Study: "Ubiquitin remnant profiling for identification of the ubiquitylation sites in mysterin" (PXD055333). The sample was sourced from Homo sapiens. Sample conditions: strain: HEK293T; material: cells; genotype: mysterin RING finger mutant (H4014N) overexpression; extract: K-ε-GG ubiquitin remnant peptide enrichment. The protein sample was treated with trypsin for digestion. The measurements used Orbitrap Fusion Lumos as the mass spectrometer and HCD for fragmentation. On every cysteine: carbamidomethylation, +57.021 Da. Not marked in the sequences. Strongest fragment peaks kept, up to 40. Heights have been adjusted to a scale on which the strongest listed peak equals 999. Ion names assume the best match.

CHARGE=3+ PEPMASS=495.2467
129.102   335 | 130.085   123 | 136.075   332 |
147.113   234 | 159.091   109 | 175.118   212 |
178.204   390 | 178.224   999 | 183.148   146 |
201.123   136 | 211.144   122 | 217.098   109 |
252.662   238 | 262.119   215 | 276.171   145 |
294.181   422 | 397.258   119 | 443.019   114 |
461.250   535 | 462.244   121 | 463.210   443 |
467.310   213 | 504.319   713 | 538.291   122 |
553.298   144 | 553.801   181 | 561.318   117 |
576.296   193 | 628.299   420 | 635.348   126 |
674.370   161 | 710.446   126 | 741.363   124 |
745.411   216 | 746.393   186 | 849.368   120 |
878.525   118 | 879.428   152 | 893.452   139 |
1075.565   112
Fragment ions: 147.113 [y(1)], 294.181 [y(2)], 504.319 [y(4)], 252.662 [y(4)++], 879.428 [y(7)], 262.119 [b(2)], 849.368 [b(6)], 129.102 [y(1)-H2O], 130.085 [y(1)-NH3], 276.171 [y(2)-H2O], 746.393 [y(6)-H2O]
Matches:
1) FNTK(gg)DEMPIFK - 99%
Modifications: a diglycine remnant of ubiquitin on K4 | Error: +0.4 ppm | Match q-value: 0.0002 | Protein: E3 ubiquitin-protein ligase DZIP3 (DZIP3, Q86Y13) | Position in protein: 377-387 | Precursor neutral mass: 1482.718 Da | Order not shown by the fragments: F1-N2, T3-K4, D5-E6, P8-I9